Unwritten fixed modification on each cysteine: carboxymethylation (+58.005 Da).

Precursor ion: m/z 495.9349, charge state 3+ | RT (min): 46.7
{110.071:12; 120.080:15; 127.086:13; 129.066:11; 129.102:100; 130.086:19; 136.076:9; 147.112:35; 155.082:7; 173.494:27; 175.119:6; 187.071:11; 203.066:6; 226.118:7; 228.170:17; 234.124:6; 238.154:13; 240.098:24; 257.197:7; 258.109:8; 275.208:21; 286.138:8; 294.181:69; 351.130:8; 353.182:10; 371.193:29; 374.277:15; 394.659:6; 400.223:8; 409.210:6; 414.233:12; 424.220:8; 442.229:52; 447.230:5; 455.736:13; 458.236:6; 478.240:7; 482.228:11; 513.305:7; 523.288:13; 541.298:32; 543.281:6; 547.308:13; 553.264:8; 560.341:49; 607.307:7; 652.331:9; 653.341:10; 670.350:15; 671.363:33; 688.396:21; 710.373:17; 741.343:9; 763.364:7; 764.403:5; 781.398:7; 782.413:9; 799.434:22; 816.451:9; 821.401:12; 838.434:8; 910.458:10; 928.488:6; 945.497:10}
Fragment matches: 147.112 -> y1 | 275.208 -> y2 | 374.277 -> y3 | 560.341 -> y5 | 688.396 -> y6 | 816.451 -> y7 | 945.497 -> y8 | 371.193 -> b3 | 442.229 -> b4 | 541.298 -> b5 | 670.350 -> b6 | 129.102 -> y1-H2O | 130.086 -> y1-NH3 | 257.197 -> y2-H2O | 671.363 -> y6-NH3 | 799.434 -> y7-NH3 | 400.223 -> y7-NH3(2+) | 607.307 -> y11-NH3(2+) | 238.154 -> b2-H2O | 353.182 -> b3-H2O | 424.220 -> b4-H2O | 523.288 -> b5-H2O | 652.331 -> b6-H2O | 228.170 -> a2 | 414.233 -> a4 | 513.305 -> a5 | 187.071 -> internal DA | 240.098 -> internal EQ-H2O | 258.109 -> internal EQ | 286.138 -> internal DAV
Best match: (+27.99)-VKDAVEQQGEVKK
Confidence: 85%
Alternatives: none
Calculated monoisotopic mass: 1484.7835 Da
Mass error: -0.4 ppm
Intensity explained: 62%
Cleavages seen: 9 of 12
Protein: Cell growth-regulating nucleolar protein (LYAR, Q9NX58)
Precursor neutral mass: 1484.783 Da
Residues whose order the peaks leave open: V1-D3, G9-E10

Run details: The biological source of the sample is Homo sapiens. Experimental condition: material: immortalized podocytes, streptavidin pulldown; treatment: BioID bait Rac1; genotype: wild type. Proteolytic enzyme: trypsin. Instrument = Orbitrap Fusion.